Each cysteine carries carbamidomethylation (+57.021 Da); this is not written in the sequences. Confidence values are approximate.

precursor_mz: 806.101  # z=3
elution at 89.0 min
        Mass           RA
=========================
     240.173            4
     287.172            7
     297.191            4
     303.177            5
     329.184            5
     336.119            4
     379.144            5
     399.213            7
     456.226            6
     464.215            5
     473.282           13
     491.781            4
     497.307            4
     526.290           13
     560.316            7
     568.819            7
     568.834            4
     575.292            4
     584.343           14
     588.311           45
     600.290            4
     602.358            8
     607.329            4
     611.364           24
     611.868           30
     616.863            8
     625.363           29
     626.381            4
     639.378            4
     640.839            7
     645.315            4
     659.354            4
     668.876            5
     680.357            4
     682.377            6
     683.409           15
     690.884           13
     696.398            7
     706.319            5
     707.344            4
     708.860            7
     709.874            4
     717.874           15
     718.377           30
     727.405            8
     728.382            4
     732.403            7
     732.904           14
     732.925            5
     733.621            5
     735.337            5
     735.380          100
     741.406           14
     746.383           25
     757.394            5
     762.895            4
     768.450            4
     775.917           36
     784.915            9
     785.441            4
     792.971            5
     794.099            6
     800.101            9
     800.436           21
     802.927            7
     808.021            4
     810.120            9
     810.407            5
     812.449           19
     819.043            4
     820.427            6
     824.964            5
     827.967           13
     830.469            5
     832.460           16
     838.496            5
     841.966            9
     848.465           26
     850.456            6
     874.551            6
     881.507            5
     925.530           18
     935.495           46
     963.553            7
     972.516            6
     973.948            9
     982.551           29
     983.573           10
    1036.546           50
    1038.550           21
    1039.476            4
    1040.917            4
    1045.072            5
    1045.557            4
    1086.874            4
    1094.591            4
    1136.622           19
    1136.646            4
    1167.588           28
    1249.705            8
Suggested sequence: TGKPLSVELGPGIMTSIFDGIQR
Est. probability: 99%
Modifications: none
Molecular formula: C107H178N28O33S
Calculated monoisotopic mass: 2415.2832 Da
Observed mass: 2415.281 Da
Order not fixed by the main ion series: T1-K3, P4-L5, P11-G12, G20-I21, Q22-R23
Ions assigned: 303.18 = y2, 473.28 = y4, 588.31 = y5, 735.38 = y6, 848.47 = y7, 935.50 = y8, 1036.55 = y9, 1167.59 = y10, 640.84 = y11^2, 717.87 = y13^2, 746.38 = y14^2, 802.93 = y15^2, 287.17 = b3, 497.31 = b5, 584.34 = b6, 683.41 = b7, 812.45 = b8, 925.53 = b9, 982.55 = b10, 491.78 = b10^2, 1136.62 = b12, 568.82 = b12^2, 1249.71 = b13, 625.36 = b13^2, 690.88 = b14^2, 741.41 = b15^2, 784.92 = b16^2, 972.52 = b19^2, 575.29 = y10-H2O^2, 708.86 = y13-H2O^2, 560.32 = b12-NH3^2, 682.38 = b14-NH3^2, 732.40 = b15-H2O^2, 732.90 = b15-NH3^2, 775.92 = b16-H2O^2, 832.46 = b17-H2O^2, 800.10 = p-H2O^3, 800.44 = p-NH3^3, 526.29 = internal PLSVE

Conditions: The sample is from Adineta vaga. Protease for the digest: trypsin. Instrument for these spectra: timsTOF Pro.